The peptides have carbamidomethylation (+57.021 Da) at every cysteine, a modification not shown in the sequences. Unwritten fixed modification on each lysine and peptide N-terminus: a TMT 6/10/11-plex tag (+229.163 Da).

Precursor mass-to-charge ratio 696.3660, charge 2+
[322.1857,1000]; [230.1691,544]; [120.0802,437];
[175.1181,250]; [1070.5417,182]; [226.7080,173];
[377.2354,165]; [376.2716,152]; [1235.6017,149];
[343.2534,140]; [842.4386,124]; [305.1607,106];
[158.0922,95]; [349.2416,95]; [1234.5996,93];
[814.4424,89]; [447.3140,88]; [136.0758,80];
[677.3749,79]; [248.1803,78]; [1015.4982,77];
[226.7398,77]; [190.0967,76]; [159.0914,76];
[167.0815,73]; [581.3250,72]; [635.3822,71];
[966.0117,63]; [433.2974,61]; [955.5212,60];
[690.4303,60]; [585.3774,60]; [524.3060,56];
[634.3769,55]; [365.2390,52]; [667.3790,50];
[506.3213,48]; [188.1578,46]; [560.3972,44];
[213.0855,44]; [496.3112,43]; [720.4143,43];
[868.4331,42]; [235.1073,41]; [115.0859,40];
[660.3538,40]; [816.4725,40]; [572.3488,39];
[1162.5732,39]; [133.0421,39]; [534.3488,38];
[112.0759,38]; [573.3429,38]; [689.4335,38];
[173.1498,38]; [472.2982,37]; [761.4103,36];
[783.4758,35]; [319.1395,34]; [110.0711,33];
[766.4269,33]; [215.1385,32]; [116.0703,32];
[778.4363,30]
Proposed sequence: FFGNFLDFR (99%)
PTMs: only the fixed ones
Formula: C66[13C]4H95N14[15N]O15
Monoisotopic mass: 1390.7237 Da
Precursor error: -4.5 ppm
Share of listed intensity explained: 56%
Cleavages seen: 7 of 8
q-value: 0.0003
Peak identities: immonium F 120.0802 | y1-NH3 158.0922 | y1 175.1181 | cleaved tag 230.1691 | y2-NH3 305.1607 | int(FGN) 319.1395 | y2 322.1857 | a1 349.2416 | b1 377.2354 | a2 496.3112 | b2 524.3060 | b3 581.3250 | a5 814.4424 | b5 842.4386 | y7 868.4331 | b6 955.5212 | y8 1015.4982 | b7 1070.5417

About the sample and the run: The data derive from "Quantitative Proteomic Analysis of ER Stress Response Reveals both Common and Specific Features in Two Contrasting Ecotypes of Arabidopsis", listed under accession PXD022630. The sample was sourced from Arabidopsis thaliana. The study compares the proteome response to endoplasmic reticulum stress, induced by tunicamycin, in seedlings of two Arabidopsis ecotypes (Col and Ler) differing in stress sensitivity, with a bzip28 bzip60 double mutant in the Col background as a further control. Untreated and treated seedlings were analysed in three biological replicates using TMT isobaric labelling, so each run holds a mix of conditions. Sample details: material: whole seedlings. The proteins were cleaved with trypsin. Instrument: Q Exactive, HCD.